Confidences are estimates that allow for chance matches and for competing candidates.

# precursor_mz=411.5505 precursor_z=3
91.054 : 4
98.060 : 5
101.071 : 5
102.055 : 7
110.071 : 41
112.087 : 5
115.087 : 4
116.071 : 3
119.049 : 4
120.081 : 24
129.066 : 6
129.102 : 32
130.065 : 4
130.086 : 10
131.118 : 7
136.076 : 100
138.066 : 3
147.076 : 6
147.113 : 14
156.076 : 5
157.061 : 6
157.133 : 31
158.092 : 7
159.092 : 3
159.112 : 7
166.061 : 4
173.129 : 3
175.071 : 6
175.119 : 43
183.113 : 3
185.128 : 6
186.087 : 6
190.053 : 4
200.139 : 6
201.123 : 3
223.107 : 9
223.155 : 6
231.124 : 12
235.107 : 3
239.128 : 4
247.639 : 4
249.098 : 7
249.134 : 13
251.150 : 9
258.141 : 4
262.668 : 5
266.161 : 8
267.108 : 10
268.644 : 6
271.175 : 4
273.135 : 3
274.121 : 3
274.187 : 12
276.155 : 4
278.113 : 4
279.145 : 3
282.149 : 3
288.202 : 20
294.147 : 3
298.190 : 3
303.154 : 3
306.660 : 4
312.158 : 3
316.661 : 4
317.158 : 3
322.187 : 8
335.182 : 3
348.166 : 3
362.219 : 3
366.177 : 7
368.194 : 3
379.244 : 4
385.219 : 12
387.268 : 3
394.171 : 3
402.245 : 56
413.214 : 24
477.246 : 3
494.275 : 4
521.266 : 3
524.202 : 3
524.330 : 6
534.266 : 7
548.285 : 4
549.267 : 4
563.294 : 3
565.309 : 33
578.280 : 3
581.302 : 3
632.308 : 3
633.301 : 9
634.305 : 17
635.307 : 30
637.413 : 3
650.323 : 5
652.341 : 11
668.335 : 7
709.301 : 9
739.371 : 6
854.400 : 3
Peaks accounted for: 175.119 [y1] | 288.202 [y2] | 402.245 [y3] | 565.309 [y4] | 652.341 [y5] | 739.371 [y6] | 854.400 [y7] | 266.161 [b2] | 379.244 [b3] | 494.275 [b4] | 247.639 [b4++] | 581.302 [b5] | 668.335 [b6] | 158.092 [y1-NH3] | 271.175 [y2-NH3] | 385.219 [y3-NH3] | 548.285 [y4-NH3] | 249.134 [b2-NH3] | 362.219 [b3-NH3] | 477.246 [b4-NH3] | 239.128 [b4-NH3++] | 563.294 [b5-H2O] | 282.149 [b5-H2O++] | 650.323 [b6-H2O] | 147.076 [internal SS-CO] | 157.061 [internal SS-H2O] | 175.071 [internal SS] | 223.155 [internal HL-CO] | 251.150 [internal HL] | 278.113 [internal YN] | 366.177 [internal HLD] | 110.071 [immonium H] | 112.087 [immonium R-NH3] | 136.076 [immonium Y]
Interpretation: KHLDSSYNLR
Assignment confidence: firm
PTMs: none
Formula: C53H85N17O17
Monoisotopic mass: 1231.6309 Da
Precursor error: -1.0 ppm
Cleavages seen: 8 of 9
Protein: Protocadherin Fat 2 (FAT2, Q9NYQ8)
Taxon: Homo sapiens
Observed mass: 1231.630 Da

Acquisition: The sample was obtained from Homo sapiens. Digest: trypsin. These are HCD spectra.